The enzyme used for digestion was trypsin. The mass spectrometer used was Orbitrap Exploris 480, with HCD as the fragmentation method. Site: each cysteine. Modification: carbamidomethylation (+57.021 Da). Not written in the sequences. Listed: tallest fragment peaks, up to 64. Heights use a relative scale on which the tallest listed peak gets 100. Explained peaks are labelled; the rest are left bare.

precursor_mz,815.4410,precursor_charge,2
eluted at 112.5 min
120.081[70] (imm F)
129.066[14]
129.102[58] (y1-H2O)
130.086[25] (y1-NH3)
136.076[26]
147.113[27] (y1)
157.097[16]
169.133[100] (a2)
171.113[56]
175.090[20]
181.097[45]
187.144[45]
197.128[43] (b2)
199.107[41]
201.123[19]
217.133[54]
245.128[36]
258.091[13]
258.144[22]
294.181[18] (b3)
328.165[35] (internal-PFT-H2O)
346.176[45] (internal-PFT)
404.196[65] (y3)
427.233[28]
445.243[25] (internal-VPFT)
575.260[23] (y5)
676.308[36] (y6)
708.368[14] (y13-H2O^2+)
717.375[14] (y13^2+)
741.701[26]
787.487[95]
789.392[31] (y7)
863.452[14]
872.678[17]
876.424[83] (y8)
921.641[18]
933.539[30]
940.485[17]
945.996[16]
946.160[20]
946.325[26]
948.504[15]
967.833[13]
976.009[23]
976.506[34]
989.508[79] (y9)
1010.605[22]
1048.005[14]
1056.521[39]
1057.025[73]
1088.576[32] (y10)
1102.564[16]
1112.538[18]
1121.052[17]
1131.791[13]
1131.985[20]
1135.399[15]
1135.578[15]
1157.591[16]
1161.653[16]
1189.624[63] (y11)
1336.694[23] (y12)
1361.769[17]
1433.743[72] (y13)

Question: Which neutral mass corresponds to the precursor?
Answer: Evaluating 2 × (m/z − 1.00728) gives 1628.867 Da.

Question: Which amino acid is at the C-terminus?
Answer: It is lysine (K).

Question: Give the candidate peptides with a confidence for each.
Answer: PVPFTVLSLTGNPCK [almost certain]

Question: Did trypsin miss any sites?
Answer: None present.